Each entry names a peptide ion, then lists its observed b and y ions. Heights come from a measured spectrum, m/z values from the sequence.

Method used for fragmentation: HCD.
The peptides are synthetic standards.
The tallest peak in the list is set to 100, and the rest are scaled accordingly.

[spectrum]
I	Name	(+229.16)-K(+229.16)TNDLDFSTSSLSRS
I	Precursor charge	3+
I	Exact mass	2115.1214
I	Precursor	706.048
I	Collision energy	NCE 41
[262.151:6] "y2"
[294.218:8] "b1^2"
[344.742:6] "b2^2"
[349.183:5] "y3"
[401.763:12] "b3^2"
[459.276:100] "b4^2"
[462.267:6] "y4"
[515.818:10] "b5^2"
[549.299:10] "y5"
[573.332:81] "b6^2"
[587.428:6] "b1"
[636.331:9] "y6"
[646.866:16] "b7^2"
[690.382:11] "b8^2"
[737.379:13] "y7"
[740.906:4] "b9^2"
[802.519:2] "b3"
[824.411:13] "y8"
[917.546:7] "b4"
[971.479:26] "y9"
[1086.506:6] "y10"
[1145.657:4] "b6"
[1199.590:7] "y11"
[1314.617:2] "y12"
[1529.708:1] "y14"

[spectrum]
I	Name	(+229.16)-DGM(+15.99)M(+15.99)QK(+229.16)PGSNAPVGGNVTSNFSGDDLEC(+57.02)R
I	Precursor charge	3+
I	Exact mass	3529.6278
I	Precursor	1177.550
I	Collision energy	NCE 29
[175.119:25] "y1"
[335.150:67] "y2"
[345.197:67] "b1"
[464.192:8] "y3"
[577.276:100] "y4"
[591.307:33] "b6^2"
[692.303:92] "y5"
[768.881:25] "b10^2"
[804.400:50] "b11^2"
[864.352:25] "y7"
[902.460:17] "b13^2"
[951.384:42] "y8"
[962.429:25] "y18^2"
[1016.503:17] "b16^2"
[1066.037:8] "b17^2"
[1098.452:25] "y9"
[1116.561:8] "b18^2"
[1175.522:17] "y23^2"
[1181.606:17] "b6"
[1212.495:25] "y10"
[1299.527:42] "y11"
[1400.575:58] "y12"
[1499.643:8] "y13"
[1670.708:8] "y15"
[1727.729:25] "y16"
[1923.850:33] "y18"

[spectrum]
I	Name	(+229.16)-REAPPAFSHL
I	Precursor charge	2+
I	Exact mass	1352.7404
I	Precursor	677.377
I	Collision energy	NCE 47
[269.161:100] "y2"
[356.193:19] "y3"
[386.271:61] "b1"
[390.732:85] "b5^2"
[426.250:57] "b6^2"
[499.785:11] "b7^2"
[503.261:5] "y4"
[515.314:41] "b2"
[586.351:34] "b3"
[671.351:7] "y6"
[768.404:11] "y7"
[780.457:12] "b5"
[851.494:40] "b6"
[998.562:9] "b7"

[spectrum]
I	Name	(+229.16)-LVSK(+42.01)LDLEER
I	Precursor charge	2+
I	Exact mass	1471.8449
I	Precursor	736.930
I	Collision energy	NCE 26
[175.119:40] "y1"
[304.162:67] "y2"
[343.254:38] "b1"
[433.204:3] "y3"
[442.323:28] "b2"
[464.289:7] "b6^2"
[520.831:4] "b7^2"
[529.355:6] "b3"
[546.288:100] "y4"
[585.353:3] "b8^2"
[661.315:10] "y5"
[699.460:17] "b4"
[774.399:6] "y6"
[812.544:15] "b5"
[927.571:89] "b6"
[944.505:5] "y7"
[1031.537:27] "y8"
[1040.655:12] "b7"
[1130.605:35] "y9"
[1169.698:38] "b8"
[1298.740:18] "b9"

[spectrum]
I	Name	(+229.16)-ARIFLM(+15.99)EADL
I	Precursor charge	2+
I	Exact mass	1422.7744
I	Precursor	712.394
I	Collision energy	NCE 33
[132.102:6] "y1"
[247.129:14] "y2"
[301.207:3] "b1"
[318.166:3] "y3"
[415.776:6] "b5^2"
[447.209:1] "y4"
[457.308:8] "b2"
[489.294:6] "b6^2"
[553.815:35] "b7^2"
[570.393:4] "b3"
[589.334:28] "b8^2"
[594.244:1] "y5"
[646.847:100] "b9^2"
[717.461:5] "b4"
[830.545:5] "b5"
[977.580:3] "b6"
[1106.623:3] "b7"
[1177.660:1] "b8"

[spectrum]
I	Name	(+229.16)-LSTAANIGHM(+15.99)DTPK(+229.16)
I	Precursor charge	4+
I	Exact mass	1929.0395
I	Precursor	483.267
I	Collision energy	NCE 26
[237.168:42] "y2^2"
[287.692:15] "y3^2"
[376.276:23] "y1"
[430.286:6] "b2"
[473.328:100] "y2"
[487.252:19] "y6^2"
[515.763:29] "y7^2"
[531.334:19] "b3"
[547.811:4] "b9^2"
[572.305:17] "y8^2"
[574.376:6] "y3"
[602.371:12] "b4"
[621.329:6] "b10^2"
[629.327:33] "y9^2"
[664.845:29] "y10^2"
[673.408:10] "b5"
[678.843:12] "b11^2"
[689.403:8] "y4"
[729.366:4] "b12^2"
[787.451:15] "b6"
[836.439:4] "y5"

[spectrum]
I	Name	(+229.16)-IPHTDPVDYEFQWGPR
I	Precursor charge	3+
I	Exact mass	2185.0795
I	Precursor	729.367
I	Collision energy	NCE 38
[175.119:47] "y1"
[272.172:6] "y2"
[289.187:33] "b3^2"
[329.193:12] "y3"
[339.710:15] "b4^2"
[343.254:100] "b1"
[397.224:100] "b5^2"
[440.307:26] "b2"
[445.750:14] "b6^2"
[495.285:1] "b7^2"
[515.273:14] "y4"
[552.798:22] "b8^2"
[577.366:18] "b3"
[643.331:12] "y5"
[678.414:6] "b4"
[698.851:4] "b10^2"
[790.399:31] "y6"
[793.441:26] "b5"
[919.442:19] "y7"
[1082.505:38] "y8"
[1104.589:1] "b8"
[1197.532:47] "y9"
[1296.601:11] "y10"
[1393.654:32] "y11"
[1508.680:3] "y12"